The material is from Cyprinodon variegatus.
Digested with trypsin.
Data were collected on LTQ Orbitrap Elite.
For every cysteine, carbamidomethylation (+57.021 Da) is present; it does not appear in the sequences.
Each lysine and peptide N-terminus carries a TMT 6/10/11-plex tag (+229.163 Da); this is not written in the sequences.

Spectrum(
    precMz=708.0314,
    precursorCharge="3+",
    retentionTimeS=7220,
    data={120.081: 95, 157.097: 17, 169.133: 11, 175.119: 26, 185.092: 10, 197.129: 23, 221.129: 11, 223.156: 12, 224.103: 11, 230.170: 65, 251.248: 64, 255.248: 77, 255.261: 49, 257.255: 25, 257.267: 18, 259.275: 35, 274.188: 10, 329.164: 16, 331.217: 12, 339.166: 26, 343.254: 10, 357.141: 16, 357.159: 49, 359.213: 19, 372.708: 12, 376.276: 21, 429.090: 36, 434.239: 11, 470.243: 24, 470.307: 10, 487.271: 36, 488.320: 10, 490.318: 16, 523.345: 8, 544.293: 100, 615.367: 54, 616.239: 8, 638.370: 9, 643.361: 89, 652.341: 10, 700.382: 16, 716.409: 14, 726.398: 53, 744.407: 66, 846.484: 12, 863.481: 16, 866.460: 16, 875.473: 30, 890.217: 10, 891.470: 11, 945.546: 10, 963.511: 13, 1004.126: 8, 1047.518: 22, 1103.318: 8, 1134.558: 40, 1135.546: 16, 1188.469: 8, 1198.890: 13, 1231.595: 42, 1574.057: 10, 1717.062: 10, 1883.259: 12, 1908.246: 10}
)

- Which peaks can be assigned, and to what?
  175.119: y1+ +R
274.188: y2+ +V
488.320: y4+ +TL
875.473: y7+ +MQQ
1047.518: y9+ +GD
1134.558: y10+ +S
359.213: b1+ +E
487.271: b2+ +Q
544.293: b3+ +G
643.361: b4+ +V
744.407: b5+ +T
891.470: b6+ +F
470.307: y4-H2O+
470.243: b2-NH3+
726.398: b5-H2O+
331.217: a1+
615.367: a4+
716.409: a5+
863.481: a6+
157.097: GV internal
185.092: PS internal
357.141: PSGD internal
616.239: PSGDMQ internal
120.081: F immonium
230.170: whole tag

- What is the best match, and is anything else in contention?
  EQGVTFPSGDMQQTLVR (confidence 99%)